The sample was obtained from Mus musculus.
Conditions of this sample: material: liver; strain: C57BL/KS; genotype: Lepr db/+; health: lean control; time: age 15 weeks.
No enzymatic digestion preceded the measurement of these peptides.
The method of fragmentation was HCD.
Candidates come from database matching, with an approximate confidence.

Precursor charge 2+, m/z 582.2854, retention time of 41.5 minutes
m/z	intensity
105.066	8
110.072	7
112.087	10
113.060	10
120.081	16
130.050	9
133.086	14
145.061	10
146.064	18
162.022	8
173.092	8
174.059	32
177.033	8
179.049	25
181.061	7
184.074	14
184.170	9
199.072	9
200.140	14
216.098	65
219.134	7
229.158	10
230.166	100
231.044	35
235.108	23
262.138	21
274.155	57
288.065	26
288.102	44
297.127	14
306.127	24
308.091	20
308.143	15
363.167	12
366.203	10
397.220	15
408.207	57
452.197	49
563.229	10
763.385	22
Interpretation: (+42.01)-MNLSAAHHQI (prob. 90%)
Elemental formula: C49H78N16O15S | Calculated mass: 1162.5553 Da | Precursor error: +0.8 ppm | Matched intensity: 16% | Backbone bonds with an ion: 4 of 9 | Taxon: Mus musculus | Residues whose order the peaks leave open: S4-H7, H8-I10
Assignments:
288.10: b2
174.06: b1
763.39: y7
146.06: a1
397.22: y3
110.07: imm H